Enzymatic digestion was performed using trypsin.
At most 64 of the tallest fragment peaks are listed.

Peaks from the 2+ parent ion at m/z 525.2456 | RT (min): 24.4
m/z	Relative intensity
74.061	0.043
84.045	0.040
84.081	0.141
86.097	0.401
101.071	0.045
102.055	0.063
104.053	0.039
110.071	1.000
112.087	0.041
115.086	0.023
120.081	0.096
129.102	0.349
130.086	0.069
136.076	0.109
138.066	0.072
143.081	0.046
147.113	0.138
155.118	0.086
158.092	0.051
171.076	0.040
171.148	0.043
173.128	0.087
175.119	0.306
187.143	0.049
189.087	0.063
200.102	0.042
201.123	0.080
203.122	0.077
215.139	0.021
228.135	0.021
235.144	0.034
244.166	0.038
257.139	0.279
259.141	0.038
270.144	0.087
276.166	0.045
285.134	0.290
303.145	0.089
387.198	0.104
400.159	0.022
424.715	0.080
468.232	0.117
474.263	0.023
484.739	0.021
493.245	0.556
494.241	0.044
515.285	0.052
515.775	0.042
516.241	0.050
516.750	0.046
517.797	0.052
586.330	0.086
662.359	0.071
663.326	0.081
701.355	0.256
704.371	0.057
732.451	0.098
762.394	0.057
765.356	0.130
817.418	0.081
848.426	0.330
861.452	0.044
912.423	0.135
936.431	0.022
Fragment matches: {"immonium H": 110.071, "parent-CH4SO^2": 493.245, "immonium L/I": 86.097, "y_7-CH4SO": 848.426, "y_1": 175.119, "b_2": 285.134, "a_2": 257.139, "y_6-CH4SO": 701.355, "y_7": 912.423, "y_6": 765.356, "immonium F": 120.081, "y_5-CH4SO": 586.330, "y_1-NH3": 158.092, "parent-H2O^2": 516.241, "y_2": 276.166, "immonium T": 74.061, "immonium R-NH3": 112.087, "immonium M": 104.053, "y_2-NH3": 259.141, "b_3": 400.159}
ID: HFDM(+15.99)NLTR
Estimated confidence: high, 99%
Lower-ranked matches: n/a
Modifications: oxidation on M4; Theoretical neutral mass: 1048.4760 Da; Error: +0.6 ppm; Intensity explained: 58%; Backbone bonds with an ion: 5 of 7; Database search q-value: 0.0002